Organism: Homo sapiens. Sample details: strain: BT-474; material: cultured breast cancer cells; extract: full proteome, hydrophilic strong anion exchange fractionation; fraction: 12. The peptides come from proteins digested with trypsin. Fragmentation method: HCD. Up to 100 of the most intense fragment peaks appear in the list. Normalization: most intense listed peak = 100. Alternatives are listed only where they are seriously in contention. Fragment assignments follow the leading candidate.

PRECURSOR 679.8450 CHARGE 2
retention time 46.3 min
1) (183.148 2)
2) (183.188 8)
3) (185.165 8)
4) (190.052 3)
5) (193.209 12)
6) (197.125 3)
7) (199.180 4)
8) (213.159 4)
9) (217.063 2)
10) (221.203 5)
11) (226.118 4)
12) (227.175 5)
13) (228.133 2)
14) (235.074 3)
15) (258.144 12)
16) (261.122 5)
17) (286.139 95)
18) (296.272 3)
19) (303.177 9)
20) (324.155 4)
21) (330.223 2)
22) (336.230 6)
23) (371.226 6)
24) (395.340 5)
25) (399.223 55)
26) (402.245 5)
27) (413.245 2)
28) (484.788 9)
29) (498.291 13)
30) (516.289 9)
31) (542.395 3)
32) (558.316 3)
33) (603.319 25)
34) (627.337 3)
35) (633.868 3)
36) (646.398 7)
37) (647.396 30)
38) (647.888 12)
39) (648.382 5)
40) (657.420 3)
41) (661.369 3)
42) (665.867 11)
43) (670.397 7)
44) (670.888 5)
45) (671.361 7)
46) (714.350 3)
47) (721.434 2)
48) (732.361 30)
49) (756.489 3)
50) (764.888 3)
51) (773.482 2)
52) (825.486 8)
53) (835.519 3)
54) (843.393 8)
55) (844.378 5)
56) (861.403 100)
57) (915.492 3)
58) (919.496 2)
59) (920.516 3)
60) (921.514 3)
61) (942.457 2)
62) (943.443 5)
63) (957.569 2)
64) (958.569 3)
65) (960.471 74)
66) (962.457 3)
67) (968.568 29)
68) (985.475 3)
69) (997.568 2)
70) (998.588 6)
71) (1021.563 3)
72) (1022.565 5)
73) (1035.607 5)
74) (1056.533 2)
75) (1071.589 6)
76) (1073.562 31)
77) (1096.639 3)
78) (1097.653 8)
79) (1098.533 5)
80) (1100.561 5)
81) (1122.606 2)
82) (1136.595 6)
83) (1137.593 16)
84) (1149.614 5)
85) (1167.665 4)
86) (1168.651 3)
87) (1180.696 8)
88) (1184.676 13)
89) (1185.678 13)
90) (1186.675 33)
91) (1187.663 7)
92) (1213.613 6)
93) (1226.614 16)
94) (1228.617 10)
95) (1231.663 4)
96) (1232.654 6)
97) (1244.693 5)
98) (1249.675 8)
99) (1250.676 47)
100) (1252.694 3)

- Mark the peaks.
  y2+ +QR 303.177
y3+ +V 402.245
y4+ +N 516.289
y5+ +S 603.319
y6+ +E 732.361
y7+ +E 861.403
y8+ +V 960.471
y9+ +L 1073.562
b2+ +(+43.01)-EI 286.139
b3+ +L 399.223
b4+ +V 498.291
b5+ +E 627.337
y6-H2O+ 714.350
y7-NH3+ 844.378
y8-H2O+ 942.457
y8-NH3+ 943.443
a2+ 258.144
a3+ 371.226
int LV-CO 185.165
int IL-CO 199.180
int LV 213.159
int IL 227.175
int VQ 228.133

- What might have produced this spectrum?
  * (+43.01)-EILVEESNVQR [confident, 99%]

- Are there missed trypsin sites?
  There are none.